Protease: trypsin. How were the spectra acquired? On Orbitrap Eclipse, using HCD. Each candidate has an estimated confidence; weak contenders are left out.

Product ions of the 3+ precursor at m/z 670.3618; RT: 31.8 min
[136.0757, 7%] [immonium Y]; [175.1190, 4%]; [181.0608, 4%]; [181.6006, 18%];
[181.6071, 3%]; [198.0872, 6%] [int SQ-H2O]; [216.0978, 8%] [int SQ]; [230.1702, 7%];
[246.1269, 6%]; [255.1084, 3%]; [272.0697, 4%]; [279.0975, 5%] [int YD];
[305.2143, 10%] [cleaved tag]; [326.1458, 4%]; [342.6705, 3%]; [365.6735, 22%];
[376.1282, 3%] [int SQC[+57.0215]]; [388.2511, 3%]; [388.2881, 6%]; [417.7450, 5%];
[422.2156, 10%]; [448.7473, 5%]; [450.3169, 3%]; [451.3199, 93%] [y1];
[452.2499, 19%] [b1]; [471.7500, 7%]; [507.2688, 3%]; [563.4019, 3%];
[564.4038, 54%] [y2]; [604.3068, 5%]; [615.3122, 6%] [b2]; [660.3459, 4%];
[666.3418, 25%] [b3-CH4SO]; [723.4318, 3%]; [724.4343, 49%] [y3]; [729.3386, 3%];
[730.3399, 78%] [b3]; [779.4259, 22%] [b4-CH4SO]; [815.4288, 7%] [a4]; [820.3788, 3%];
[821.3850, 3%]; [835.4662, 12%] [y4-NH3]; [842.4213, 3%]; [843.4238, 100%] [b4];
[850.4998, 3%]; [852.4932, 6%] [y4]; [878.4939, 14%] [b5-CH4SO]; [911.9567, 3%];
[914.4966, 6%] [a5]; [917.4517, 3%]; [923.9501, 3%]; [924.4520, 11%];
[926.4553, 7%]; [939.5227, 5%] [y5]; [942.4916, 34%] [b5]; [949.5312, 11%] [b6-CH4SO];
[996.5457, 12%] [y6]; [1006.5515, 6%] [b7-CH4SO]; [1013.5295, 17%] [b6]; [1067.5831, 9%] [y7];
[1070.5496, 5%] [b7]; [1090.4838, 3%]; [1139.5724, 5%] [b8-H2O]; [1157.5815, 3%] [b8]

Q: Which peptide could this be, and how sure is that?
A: [+304.2071]-M[+15.9949]YDLVAGSQC[+57.0215]LK[+304.2071], 0.99

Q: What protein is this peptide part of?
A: Glycerol-3-phosphate dehydrogenase, mitochondrial (Gpd2, Q64521), residues 179 to 190.

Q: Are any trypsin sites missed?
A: Zero.